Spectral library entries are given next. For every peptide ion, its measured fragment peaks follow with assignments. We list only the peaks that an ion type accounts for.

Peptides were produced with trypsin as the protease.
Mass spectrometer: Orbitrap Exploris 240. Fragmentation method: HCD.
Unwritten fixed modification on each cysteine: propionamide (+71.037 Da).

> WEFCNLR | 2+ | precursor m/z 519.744
120.081;64 (immonium F)
159.091;87 (immonium W)
175.119;32 (y1+)
288.134;16 (a2+)
288.203;7 (y2+)
316.128;13 (b2+)
402.247;9 (y3+)
511.227;13 (p-NH3++)
576.292;35 (y4+)
637.244;8 (b4+)
723.359;100 (y5+)
834.392;23 (y6-H2O+)
852.397;69 (y6+)
Confidence: 99%

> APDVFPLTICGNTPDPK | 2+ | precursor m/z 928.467
169.098;7 (b2+)
213.086;23 (PD internal)
226.156;8 (y2-H2O+)
244.166;52 (y2+)
266.114;4 (b3-H2O+)
284.125;39 (b3+)
312.156;28 (PDV internal)
355.197;36 (a4+)
383.192;39 (b4+)
456.245;15 (y4+)
459.225;15 (PDVF internal)
502.265;37 (a5+)
512.249;4 (b5-H2O+)
530.260;29 (b5+)
663.842;11 (y12++)
728.359;8 (y7+)
737.372;5 (y13++)
841.448;4 (b8+)
902.406;19 (y8+)
1015.485;11 (y9+)
1116.535;14 (y10+)
1229.627;7 (y11+)
1326.672;100 (y12+)
1473.746;26 (y13+)
1612.760;6 (b15+)
1687.836;5 (y15+)
Confidence: 99%

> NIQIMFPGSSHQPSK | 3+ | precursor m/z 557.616
157.097;8 (y3-H2O++)
200.139;100 (a2+)
221.128;16 (y4-H2O++)
228.134;24 (b2+)
331.197;17 (y3+)
356.197;10 (b3+)
373.189;8 (QIM internal)
462.729;38 (y9++)
536.260;15 (y10++)
594.261;24 (PGSSHQ internal)
713.343;7 (y13-H2O++)
827.400;12 (y8+)
906.442;8 (y9-H2O+)
924.449;56 (y9+)
1071.517;12 (y10+)
1202.559;10 (y11+)
Confidence: 99%

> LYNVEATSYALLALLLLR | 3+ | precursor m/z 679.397
227.174;13 (LL internal)
249.161;30 (a2+)
288.201;31 (y2+)
391.194;16 (b3+)
401.288;28 (y3+)
514.372;47 (y4+)
627.453;71 (y5+)
698.489;100 (y6+)
811.578;61 (y7+)
924.658;29 (y8+)
995.689;14 (y9+)
Confidence: 99%

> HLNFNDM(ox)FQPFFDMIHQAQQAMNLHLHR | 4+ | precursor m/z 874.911
245.130;15 (PF internal)
251.150;35 (b2+)
262.118;17 (NF internal)
276.134;14 (FQ internal)
312.178;19 (y2+)
347.182;8 (b3-H2O+)
365.194;10 (b3+)
371.172;12 (b6++)
425.262;23 (y3+)
444.688;17 (b7++)
495.233;11 (b4-NH3+)
507.227;20 (PFFD internal)
562.318;25 (y4+)
626.310;10 (b5+)
741.331;73 (b6+)
751.350;8 (PFFDMI internal)
778.726;8 (y19+++)
789.441;21 (y6+)
792.404;14 (y13++)
821.388;10 (y20+++)
888.375;61 (b7+)
914.456;19 (y15++)
920.476;15 (y7+)
963.461;8 (y16-NH3++)
971.978;11 (y16++)
1018.427;9 (b8-NH3+)
1035.438;23 (b8+)
1045.519;18 (y17++)
1046.015;28 (y17++ isotope)
1110.526;8 (y18-NH3++)
1119.048;10 (y18++)
1119.564;21 (y9+)
1159.063;14 (y19-NH3++)
1163.479;29 (b9+)
1167.575;100 (y19++)
1231.622;10 (y20++)
1247.661;12 (y10+)
1318.702;15 (y11+)
1446.750;12 (y12+)
1583.814;10 (y13+)
Confidence: 98%